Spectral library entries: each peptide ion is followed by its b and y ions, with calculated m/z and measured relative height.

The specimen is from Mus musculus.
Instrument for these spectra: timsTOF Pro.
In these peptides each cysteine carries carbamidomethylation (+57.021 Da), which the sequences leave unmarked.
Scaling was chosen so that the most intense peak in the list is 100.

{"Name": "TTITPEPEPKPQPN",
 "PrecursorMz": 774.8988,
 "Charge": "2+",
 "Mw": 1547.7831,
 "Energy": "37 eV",
 "mass": [316.187, 417.234, 455.225, 514.287, 643.330, 680.373, 869.425, 906.468, 1035.510],
 "height": [85, 55, 100, 58, 66, 70, 28, 96, 57],
 "assignment": ["b3", "b4", "y4", "b5", "b6", "y6", "b8", "y8", "y9"]}

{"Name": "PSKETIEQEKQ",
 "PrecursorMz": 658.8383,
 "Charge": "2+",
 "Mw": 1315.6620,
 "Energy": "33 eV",
 "mass": [313.187, 404.214, 442.230, 532.273, 543.277, 656.361, 661.315, 774.399, 785.404, 875.447, 913.463, 1004.490, 1042.505],
 "height": [76, 57, 52, 63, 64, 52, 90, 56, 68, 100, 59, 80, 73],
 "assignment": ["b3", "y3", "b4", "y4", "b5", "b6", "y5", "y6", "b7", "y7", "b8", "y8", "b9"]}

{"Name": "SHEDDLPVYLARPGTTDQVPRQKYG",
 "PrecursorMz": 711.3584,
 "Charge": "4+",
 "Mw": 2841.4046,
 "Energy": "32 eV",
 "mass": [354.141, 397.669, 447.204, 469.168, 488.272, 528.735, 545.786, 584.195, 620.796, 651.357, 697.279, 698.846, 723.870, 748.410, 794.332, 801.921, 826.407, 837.440, 847.478, 893.400, 893.982, 934.445, 975.513, 975.537, 998.474, 1025.047, 1048.008, 1073.574],
 "height": [28, 30, 60, 26, 57, 53, 41, 27, 52, 44, 40, 71, 42, 100, 13, 37, 48, 35, 13, 23, 25, 57, 53, 18, 33, 28, 30, 32],
 "assignment": ["b3", "b7++", "b8++", "b4", "y8++", "b9++", "y9++", "b5", "b11++", "y5", "b6", "b12++", "y13++", "y6", "b7", "y14++", "b15++", "y15++", "y7", "b8", "y16++", "b17++", "y17++", "y8", "b18++", "y18++", "b19++", "y19++"]}

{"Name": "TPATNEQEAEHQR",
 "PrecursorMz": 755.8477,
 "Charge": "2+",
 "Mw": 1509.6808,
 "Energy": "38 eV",
 "mass": [371.193, 440.236, 569.279, 614.278, 640.316, 742.337, 769.359, 897.417, 942.416, 1026.460],
 "height": [69, 100, 41, 48, 99, 22, 47, 61, 68, 53],
 "assignment": ["b4", "y3", "y4", "b6", "y5", "b7", "y6", "y7", "b9", "y8"]}

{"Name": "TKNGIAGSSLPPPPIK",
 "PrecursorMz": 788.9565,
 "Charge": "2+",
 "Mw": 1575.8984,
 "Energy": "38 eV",
 "mass": [344.193, 454.302, 514.298, 551.355, 585.336, 642.357, 648.408, 729.389, 816.421, 848.524, 929.505, 935.556, 992.578, 1063.615],
 "height": [49, 61, 74, 63, 100, 77, 57, 85, 55, 38, 76, 51, 24, 49],
 "assignment": ["b3", "y4", "b5", "y5", "b6", "b7", "y6", "b8", "b9", "y8", "b10", "y9", "y10", "y11"]}